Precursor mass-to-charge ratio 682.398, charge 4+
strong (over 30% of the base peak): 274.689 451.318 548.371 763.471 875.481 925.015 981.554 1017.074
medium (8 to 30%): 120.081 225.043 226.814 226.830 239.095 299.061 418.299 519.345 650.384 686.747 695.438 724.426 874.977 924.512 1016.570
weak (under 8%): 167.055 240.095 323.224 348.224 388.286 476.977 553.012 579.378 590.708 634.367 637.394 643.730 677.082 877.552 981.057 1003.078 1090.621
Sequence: (tmtpro)-LTMLLTGTDNIRDVIAFPK(tmtpro)
Certainty: very high
Close rivals: -
Mods: a TMTpro tag on the N-terminus and a TMTpro tag on K19
Calculated mass: 2725.5698 Da
Matched intensity: 54%
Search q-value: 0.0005
Observed mass: 2725.563 Da
Identified fragments:
* 120.08 = imm(F)
* 274.69 = y2^2
* 348.22 = y3^2
* 418.30 = b1
* 451.32 = y1
* 519.35 = b2
* 548.37 = y2
* 650.38 = b3
* 695.44 = y3
* 763.47 = b4
* 874.98 = b13^2
* 924.51 = b14^2
* 925.02 = b14^2 isotope
* 981.06 = b15^2
* 1016.57 = b16^2

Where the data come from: For digestion, trypsin was used. Instrument of acquisition: Orbitrap Fusion Lumos.